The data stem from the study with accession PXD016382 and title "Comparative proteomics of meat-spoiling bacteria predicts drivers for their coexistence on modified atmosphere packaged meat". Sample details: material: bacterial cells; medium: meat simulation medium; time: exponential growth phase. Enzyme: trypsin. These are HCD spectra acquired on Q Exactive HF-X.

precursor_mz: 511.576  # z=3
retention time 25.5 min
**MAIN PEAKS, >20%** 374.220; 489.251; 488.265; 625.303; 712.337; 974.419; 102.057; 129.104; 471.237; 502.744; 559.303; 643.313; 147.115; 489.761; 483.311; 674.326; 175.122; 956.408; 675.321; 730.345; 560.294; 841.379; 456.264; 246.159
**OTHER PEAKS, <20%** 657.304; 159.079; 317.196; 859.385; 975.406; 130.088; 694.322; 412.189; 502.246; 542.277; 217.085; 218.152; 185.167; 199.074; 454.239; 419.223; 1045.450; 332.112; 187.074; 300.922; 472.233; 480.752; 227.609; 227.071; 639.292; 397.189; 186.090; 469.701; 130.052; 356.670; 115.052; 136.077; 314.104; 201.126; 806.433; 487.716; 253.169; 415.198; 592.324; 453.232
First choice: EERLDSEDANGAAR (99%)
PTMs: none
Elemental formula: C59H97N21O27
Bond coverage: 10 of 13
Precursor neutral mass: 1531.706 Da
Residues the ladder does not order: E1-R3, L4-D5
Interpreted peaks:
102.057  a1
159.079  DA-CO internal
175.122  y1
186.090  AN internal
187.074  DA internal
199.074  SE-H2O internal
217.085  SE internal
246.159  y2
314.104  DSE-H2O internal
317.196  y3
332.112  DSE internal
356.670  b6-H2O^2+
374.220  y4
397.189  b3-H2O
415.198  b3
471.237  y5-NH3
487.716  b8^2+
488.265  y5
542.277  y6-NH3
559.303  y6
625.303  b5-H2O
643.313  b5
657.304  y7-NH3
674.326  y7
712.337  b6-H2O
730.345  b6
841.379  b7-H2O
859.385  b7
956.408  b8-H2O
974.419  b8
1045.450  b9